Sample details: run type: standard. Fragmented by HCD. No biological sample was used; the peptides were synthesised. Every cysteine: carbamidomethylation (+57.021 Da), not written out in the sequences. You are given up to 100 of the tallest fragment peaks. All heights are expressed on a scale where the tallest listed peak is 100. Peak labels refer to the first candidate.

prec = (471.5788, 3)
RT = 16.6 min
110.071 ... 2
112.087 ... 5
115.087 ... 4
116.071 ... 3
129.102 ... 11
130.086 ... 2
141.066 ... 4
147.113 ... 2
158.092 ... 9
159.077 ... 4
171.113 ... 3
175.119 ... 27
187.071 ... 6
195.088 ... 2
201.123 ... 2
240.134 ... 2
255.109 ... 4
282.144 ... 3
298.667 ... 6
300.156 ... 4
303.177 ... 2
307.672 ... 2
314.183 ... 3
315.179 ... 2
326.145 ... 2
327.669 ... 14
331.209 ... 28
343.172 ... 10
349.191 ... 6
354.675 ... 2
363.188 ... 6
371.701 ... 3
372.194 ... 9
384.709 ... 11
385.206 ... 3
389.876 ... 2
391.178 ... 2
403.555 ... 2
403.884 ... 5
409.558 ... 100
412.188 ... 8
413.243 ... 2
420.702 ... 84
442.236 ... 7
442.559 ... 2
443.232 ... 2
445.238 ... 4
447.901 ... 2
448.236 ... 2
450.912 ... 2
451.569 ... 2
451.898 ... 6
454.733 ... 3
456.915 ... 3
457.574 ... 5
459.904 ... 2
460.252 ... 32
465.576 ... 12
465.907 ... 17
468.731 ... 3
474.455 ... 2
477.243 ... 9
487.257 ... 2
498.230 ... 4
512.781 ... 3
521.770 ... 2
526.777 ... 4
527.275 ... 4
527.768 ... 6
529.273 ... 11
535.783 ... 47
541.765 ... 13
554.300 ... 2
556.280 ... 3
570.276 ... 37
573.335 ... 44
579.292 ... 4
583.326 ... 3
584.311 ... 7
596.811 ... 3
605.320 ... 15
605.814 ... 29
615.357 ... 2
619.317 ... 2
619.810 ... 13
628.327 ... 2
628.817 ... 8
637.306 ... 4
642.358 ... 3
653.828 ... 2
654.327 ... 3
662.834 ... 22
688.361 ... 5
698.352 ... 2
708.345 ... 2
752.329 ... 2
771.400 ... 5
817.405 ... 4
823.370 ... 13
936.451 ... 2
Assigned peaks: 175.119 [y1], 331.209 [y3], 460.252 [y4], 573.335 [y5], 688.361 [y6], 817.405 [y7], 487.257 [y8 2+], 535.783 [y9 2+], 409.558 [y10 3+], 447.901 [y11 3+], 187.071 [b2], 343.172 [b3], 298.667 [b5 2+], 363.188 [b6 2+], 420.702 [b7 2+], 477.243 [b8 2+], 541.765 [b9 2+], 570.276 [b10 2+], 619.810 [b11 2+], 158.092 [y1-NH3], 314.183 [y3-NH3], 526.777 [y9-H2O 2+], 527.275 [y9-NH3 2+], 605.320 [y10-NH3 2+], 662.834 [y11-NH3 2+], 326.145 [b3-NH3], 708.345 [b6-NH3], 354.675 [b6-NH3 2+], 823.370 [b7-NH3], 412.188 [b7-NH3 2+], 936.451 [b8-NH3], 468.731 [b8-NH3 2+], 159.077 [a2], 315.179 [a3], 465.576 [parent-H2O 3+], 465.907 [parent-NH3 3+], 282.144 [int(IEG-H2O)], 300.156 [int(IEG)], 498.230 [int(PRED)], 112.087 [imm R-NH3], 448.236 [y11 3+ isotope]
First choice: ADRPREDIEGVR
Certainty: 99%
Modifications: none
Chemical formula: C57H97N21O21
Calculated monoisotopic mass: 1411.7168 Da
Explained intensity: 71%
Neutral mass: 1411.715 Da
Order not fixed by the main ion series: none